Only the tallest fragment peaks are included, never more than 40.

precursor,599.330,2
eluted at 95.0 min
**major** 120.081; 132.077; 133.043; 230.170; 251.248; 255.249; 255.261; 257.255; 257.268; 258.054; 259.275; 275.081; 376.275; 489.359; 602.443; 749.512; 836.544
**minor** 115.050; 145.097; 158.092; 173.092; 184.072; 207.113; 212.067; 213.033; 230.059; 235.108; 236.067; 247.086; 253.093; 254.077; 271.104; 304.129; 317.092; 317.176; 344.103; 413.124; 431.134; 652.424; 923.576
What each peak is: {"120.081": "immonium F", "133.043": "immonium C(cam)", "207.113": "int SF-CO", "230.170": "tag ion", "235.108": "int SF", "247.086": "a2", "258.054": "b2-NH3", "275.081": "b2", "344.103": "b3-H2O", "376.275": "y1", "431.134": "b4-H2O", "489.359": "y2", "602.443": "y3", "749.512": "y4", "836.544": "y5", "923.576": "y6"}
Putative peptide: NC[Carbamidomethyl]SSFLLK[TMT6plex]
ID confidence: 99%
Other contenders: n/a
Mods: carbamidomethylation on C2 and a TMT 6/10/11-plex tag on K8; Chemical formula: C50[13C]4H89N12[15N]O15S; Theoretical neutral mass: 1196.6426 Da; Bonds covered: 6 of 7; Protein: Large ribosomal subunit protein eL28 (A0A3Q2DKE8); Position in protein: 12-19; Taxon: Cyprinodon variegatus; Observed mass: 1196.645 Da

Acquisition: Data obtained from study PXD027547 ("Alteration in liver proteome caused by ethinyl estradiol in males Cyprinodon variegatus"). Sample from Cyprinodon variegatus. Conditions of this sample: run type: fraction series; material: liver; sex: male; TMT mix: 5 ethinyl estradiol 100 ng/L pools and 5 solvent control (DMSO) pools; time: 7 days exposure. Proteolysis was carried out with trypsin. Analysis was carried out on LTQ Orbitrap Elite.